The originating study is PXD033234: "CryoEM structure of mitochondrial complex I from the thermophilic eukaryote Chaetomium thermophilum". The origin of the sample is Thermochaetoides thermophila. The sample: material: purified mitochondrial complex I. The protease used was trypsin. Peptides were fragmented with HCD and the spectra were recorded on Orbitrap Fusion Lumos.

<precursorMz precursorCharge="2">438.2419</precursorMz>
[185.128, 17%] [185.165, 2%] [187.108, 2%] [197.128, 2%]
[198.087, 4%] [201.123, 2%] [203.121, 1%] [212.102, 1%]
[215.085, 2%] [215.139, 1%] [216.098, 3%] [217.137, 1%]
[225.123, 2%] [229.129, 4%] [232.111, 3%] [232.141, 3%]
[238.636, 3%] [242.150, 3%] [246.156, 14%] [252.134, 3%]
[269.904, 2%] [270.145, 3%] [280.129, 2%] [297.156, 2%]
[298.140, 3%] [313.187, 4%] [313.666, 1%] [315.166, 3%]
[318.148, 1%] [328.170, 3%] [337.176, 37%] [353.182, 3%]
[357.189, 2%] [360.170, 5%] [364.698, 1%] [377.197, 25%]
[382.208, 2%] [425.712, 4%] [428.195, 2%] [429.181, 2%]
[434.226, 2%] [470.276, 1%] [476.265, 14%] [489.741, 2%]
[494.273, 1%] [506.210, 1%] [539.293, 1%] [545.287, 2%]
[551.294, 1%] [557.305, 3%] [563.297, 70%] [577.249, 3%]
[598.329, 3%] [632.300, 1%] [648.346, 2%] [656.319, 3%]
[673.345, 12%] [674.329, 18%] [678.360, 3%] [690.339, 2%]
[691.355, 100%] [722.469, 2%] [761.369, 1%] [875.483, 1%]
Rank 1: AIQSVMAR
Certainty: almost certain, 99%
Close rivals: n/a
Modifications: none; Calculated monoisotopic mass: 874.4695 Da; Cleavages seen: 5 of 7; Protein match: Mitochondrial inner membrane protease ATP23 (CTHT_0022430, G0S437); Protein's organism: Chaetomium thermophilum; Neutral mass: 874.469 Da; Order taken from the database: A1-I2, A7-R8
Ions assigned:
[185.128, 17%] [b2+] [185.165, 2%] [unknown] [187.108, 2%] [SV internal] [197.128, 2%] [unknown]
[198.087, 4%] [QS-H2O internal] [201.123, 2%] [unknown] [203.121, 1%] [unknown] [212.102, 1%] [unknown]
[215.085, 2%] [unknown] [215.139, 1%] [unknown] [216.098, 3%] [QS internal] [217.137, 1%] [unknown]
[225.123, 2%] [unknown] [229.129, 4%] [y2-NH3+] [232.111, 3%] [unknown] [232.141, 3%] [unknown]
[238.636, 3%] [y4++] [242.150, 3%] [IQ internal] [246.156, 14%] [y2+] [252.134, 3%] [unknown]
[269.904, 2%] [unknown] [270.145, 3%] [unknown] [280.129, 2%] [unknown] [297.156, 2%] [QSV-H2O internal]
[298.140, 3%] [unknown] [313.187, 4%] [b3+] [313.666, 1%] [unknown] [315.166, 3%] [QSV internal]
[318.148, 1%] [SVM internal] [328.170, 3%] [unknown] [337.176, 37%] [y6-H2O++] [353.182, 3%] [unknown]
[357.189, 2%] [unknown] [360.170, 5%] [y3-NH3+] [364.698, 1%] [unknown] [377.197, 25%] [y3+]
[382.208, 2%] [b4-H2O+] [425.712, 4%] [unknown] [428.195, 2%] [unknown] [429.181, 2%] [unknown]
[434.226, 2%] [unknown] [470.276, 1%] [unknown] [476.265, 14%] [y4+] [489.741, 2%] [unknown]
[494.273, 1%] [unknown] [506.210, 1%] [unknown] [539.293, 1%] [unknown] [545.287, 2%] [y5-H2O+]
[551.294, 1%] [unknown] [557.305, 3%] [unknown] [563.297, 70%] [y5+] [577.249, 3%] [unknown]
[598.329, 3%] [unknown] [632.300, 1%] [unknown] [648.346, 2%] [unknown] [656.319, 3%] [unknown]
[673.345, 12%] [y6-H2O+] [674.329, 18%] [y6-NH3+] [678.360, 3%] [unknown] [690.339, 2%] [unknown]
[691.355, 100%] [y6+] [722.469, 2%] [unknown] [761.369, 1%] [unknown] [875.483, 1%] [unknown]